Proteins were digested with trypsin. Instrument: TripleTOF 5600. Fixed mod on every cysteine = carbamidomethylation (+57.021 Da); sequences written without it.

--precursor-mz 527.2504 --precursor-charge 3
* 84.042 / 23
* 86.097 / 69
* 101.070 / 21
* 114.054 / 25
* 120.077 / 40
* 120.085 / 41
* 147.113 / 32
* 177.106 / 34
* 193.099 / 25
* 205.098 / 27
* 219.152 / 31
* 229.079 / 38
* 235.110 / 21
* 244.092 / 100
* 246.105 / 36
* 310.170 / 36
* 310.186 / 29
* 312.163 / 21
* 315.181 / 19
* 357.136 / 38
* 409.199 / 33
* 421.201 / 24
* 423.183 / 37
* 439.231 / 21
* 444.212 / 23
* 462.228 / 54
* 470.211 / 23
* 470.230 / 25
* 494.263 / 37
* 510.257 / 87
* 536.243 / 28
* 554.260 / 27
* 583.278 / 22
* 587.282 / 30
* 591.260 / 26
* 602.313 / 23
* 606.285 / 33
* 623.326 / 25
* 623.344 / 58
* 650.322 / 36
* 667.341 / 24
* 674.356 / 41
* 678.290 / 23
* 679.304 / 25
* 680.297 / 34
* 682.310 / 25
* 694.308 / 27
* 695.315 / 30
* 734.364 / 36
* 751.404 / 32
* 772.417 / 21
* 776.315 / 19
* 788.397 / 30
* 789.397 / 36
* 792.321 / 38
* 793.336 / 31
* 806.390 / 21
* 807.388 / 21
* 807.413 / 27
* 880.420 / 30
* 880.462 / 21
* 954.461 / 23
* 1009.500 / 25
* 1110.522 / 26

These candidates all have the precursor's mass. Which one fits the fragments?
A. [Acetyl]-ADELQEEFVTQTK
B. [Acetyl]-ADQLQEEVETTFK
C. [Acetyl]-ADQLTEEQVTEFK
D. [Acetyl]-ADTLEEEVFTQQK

C fits best.

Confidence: 0.99
Assignments: 86.10 Imm-L/I, 623.34 y5, 357.14 b3, 229.08 b2, 734.36 y6-NH3, 147.11 y1, 751.40 y6, 1110.52 y9, 1009.50 y8, 114.05 b1, 470.23 b4, 682.31 b6-H2O, 667.34 y11-H2O^2, 101.07 Imm-Q